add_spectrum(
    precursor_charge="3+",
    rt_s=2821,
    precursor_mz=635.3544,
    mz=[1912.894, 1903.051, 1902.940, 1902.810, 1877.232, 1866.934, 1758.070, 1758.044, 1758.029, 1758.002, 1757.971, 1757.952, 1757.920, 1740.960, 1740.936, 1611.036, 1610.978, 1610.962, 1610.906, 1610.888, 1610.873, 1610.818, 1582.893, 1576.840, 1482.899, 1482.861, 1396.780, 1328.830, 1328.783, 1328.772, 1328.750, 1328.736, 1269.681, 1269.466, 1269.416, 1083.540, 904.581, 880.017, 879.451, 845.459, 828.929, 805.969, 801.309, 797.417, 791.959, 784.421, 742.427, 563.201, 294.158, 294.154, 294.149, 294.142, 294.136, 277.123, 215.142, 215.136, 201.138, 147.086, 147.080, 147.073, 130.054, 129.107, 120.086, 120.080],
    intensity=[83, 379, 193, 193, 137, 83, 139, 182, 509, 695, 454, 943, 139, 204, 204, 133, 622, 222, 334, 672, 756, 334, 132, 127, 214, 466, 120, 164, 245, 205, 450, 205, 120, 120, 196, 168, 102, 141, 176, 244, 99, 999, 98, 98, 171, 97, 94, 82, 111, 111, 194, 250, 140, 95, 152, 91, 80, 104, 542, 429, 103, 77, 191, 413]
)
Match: LTIAVLHRPVNNPGQFQ - more likely than not, 65%
Precursor neutral mass: 1903.041 Da
Identified fragments: 294.142 = y2 | 1576.840 = y14 | 845.459 = y15²⁺ | 215.142 = b2 | 904.581 = b8 | 1328.783 = b12 | 1482.861 = b14 | 1610.906 = b15 | 805.969 = b15²⁺ | 1757.971 = b16 | 277.123 = y2-NH3 | 1740.960 = b16-NH3 | 120.080 = immonium F

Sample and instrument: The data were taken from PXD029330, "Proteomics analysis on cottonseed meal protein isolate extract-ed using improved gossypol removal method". The sample was obtained from Gossypium hirsutum. Experimental condition: material: cottonseed meal protein isolate; treatment: gossypol removal (phosphoric acid in ethanol). The proteins had been digested by trypsin. Instrument of acquisition: TripleTOF 6600.